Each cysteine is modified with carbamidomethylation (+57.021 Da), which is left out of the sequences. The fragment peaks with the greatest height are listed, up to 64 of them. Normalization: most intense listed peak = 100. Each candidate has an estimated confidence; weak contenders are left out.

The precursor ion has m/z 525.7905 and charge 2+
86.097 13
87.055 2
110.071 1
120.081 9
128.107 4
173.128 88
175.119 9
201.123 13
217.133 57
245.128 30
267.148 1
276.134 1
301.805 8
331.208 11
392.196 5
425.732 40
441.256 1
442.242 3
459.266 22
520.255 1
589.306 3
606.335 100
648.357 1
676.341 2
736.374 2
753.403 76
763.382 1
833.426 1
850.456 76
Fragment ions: 606.335 (y5), 173.128 (a2), 753.403 (y6), 850.456 (y7), 217.133 (internal-PF-CO), 425.732 (y7++), 245.128 (internal-PF), 459.266 (y4), 201.123 (b2), 86.097 (immonium L/I), 331.208 (y3), 120.081 (immonium F), 175.119 (y1), 392.196 (internal-PFF), 589.306 (y5-NH3), 442.242 (y4-NH3), 736.374 (y6-NH3), 676.341 (internal-PFFQGV), 833.426 (y7-NH3), 276.134 (internal-FQ), 520.255 (internal-PFFQ), 441.256 (y4-H2O)
Candidate sequences:
* SIPFFQGVR, probability 0.99
Elemental formula: C50H75N13O12 | Calculated mass: 1049.5658 Da | Share of listed intensity explained: 97% | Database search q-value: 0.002 | Measured neutral mass: 1049.566 Da | Order taken from the database: S1-I2, G7-V8

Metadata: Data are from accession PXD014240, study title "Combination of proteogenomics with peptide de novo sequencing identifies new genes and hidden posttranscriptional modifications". Taxonomy: Sordaria macrospora. Recorded for this sample: strain: R19027 (wild type); genotype: wild type; genome: PRJNA391581; material: mycelium; time: 7 days; medium: BMM liquid medium; method: trypsin digestion, pH 8. The protease here was trypsin.